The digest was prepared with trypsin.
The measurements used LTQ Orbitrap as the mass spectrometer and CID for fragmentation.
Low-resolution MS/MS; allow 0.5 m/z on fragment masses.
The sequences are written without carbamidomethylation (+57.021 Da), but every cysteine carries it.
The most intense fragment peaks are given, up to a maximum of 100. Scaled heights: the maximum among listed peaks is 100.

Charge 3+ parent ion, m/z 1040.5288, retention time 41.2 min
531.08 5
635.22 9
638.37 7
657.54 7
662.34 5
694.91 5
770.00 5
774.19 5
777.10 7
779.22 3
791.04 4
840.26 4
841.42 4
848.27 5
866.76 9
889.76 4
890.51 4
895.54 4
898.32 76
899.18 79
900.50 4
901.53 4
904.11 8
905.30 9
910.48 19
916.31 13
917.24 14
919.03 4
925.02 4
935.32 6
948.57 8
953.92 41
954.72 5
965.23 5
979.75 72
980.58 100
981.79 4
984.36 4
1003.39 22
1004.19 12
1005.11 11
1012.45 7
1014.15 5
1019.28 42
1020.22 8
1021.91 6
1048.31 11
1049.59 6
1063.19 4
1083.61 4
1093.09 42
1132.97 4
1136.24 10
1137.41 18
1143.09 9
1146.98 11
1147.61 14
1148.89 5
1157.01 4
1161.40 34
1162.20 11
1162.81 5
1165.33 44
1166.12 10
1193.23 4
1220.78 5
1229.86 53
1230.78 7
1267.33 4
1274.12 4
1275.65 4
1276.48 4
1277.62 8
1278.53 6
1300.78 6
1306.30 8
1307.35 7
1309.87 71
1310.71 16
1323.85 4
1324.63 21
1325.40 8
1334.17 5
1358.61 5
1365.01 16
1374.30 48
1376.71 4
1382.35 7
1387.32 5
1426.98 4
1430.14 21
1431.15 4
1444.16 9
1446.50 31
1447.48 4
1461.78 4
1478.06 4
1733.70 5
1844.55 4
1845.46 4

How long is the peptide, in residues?
It contains 28 residues.

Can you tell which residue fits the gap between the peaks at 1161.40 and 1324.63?
A residue mass of 163.06, that of tyrosine (Y), matches the observed gap of 163.23.

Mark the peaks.
y12 = 1147.61 | y13 = 1275.65 | y14(2+) = 694.91 | y17(2+) = 898.32 | y20(2+) = 1093.09 | y22(2+) = 1165.33 | y23(2+) = 1229.86 | y24(2+) = 1309.87 | y25(3+) = 916.31 | y26(2+) = 1430.14 | y26(3+) = 953.92 | b5 = 662.34 | b8 = 935.32 | b9 = 1048.31 | b10 = 1161.40 | b11 = 1324.63 | b14(2+) = 866.76 | b25(2+) = 1387.32 | b26(2+) = 1444.16 | y18(2+) or y10 = 979.75 | y25-18(2+) or y25-17(2+) = 1365.01 | b10 M+1 = 1162.20

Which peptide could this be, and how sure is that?
IFIQCEGSLIYPM[Oxidation]YIKPANMGSSVGISK
P(correct): 99%

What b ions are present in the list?
b5, b8, b9, b10, b11, b14, b25 and b26.